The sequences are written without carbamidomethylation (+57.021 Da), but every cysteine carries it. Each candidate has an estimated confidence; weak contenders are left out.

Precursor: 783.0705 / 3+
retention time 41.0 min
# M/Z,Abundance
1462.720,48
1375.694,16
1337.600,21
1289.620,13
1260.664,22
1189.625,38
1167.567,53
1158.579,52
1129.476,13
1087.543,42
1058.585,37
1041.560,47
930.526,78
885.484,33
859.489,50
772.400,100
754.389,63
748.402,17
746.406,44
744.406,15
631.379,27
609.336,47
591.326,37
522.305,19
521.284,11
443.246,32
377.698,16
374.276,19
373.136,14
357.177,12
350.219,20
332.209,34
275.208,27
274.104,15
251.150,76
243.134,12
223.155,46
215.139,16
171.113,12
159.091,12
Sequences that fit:
* HLVTASYISDAMQALDQEVKK 99%
Formula: C102H167N27O34S
Calculated mass: 2346.1889 Da
Bonds covered: 16 of 20
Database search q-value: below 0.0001
From protein: Saccharopine dehydrogenase (NADP(+), L-lysine-forming) (Fjoh_1364, A5FK66)
Position in protein: 96-116
Observed mass: 2346.190 Da
Residues the ladder does not order: H1-L2, T4-A5, Q17-E18
Ion assignments:
| m/z | ion |
|---|---|
| 772.400 | b7 |
| 930.526 | y8 |
| 251.150 | b2 |
| 754.389 | b7-H2O |
| 1158.579 | b11 |
| 859.489 | y7 |
| 1462.720 | y13 |
| 1041.560 | y9-NH3 |
| 609.336 | b6 |
| 223.155 | a2 |
| 746.406 | y6 |
| 1087.543 | b10 |
| 1189.625 | y10 |
| 1058.585 | y9 |
| 591.326 | b6-H2O |
| 332.209 | b3-H2O |
| 885.484 | b8 |
| 443.246 | b8²⁺ |
| 631.379 | y5 |
| 275.208 | y2 |
| 1260.664 | y11 |
| 350.219 | b3 |
| 374.276 | y3 |
| 522.305 | b5 |
| 377.698 | b7-H2O²⁺ |
| 1375.694 | y12 |
| 274.104 | int. SDA |
| 744.406 | a7 |
| 373.136 | int. DQE |
| 1289.620 | b12 |
| 357.177 | int. LDQ |
| 521.284 | y9-NH3²⁺ |

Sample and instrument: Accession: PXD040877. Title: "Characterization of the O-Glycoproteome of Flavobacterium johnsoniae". The specimen is from Flavobacterium johnsoniae UW101. The study characterises the O-glycoproteome of the gliding Bacteroidota bacterium Flavobacterium johnsoniae, identifying glycosylation sites and the major glycan structure. Cells were fractionated into membrane (cell envelope), soluble and culture fluid fractions. Each fraction was separated by SDS-PAGE into 12 bands and analysed. Conditions of this sample: strain: UW101; extract: SDS-PAGE gel bands, trypsin digest. Enzyme: trypsin. The spectra were recorded on Orbitrap Fusion Lumos.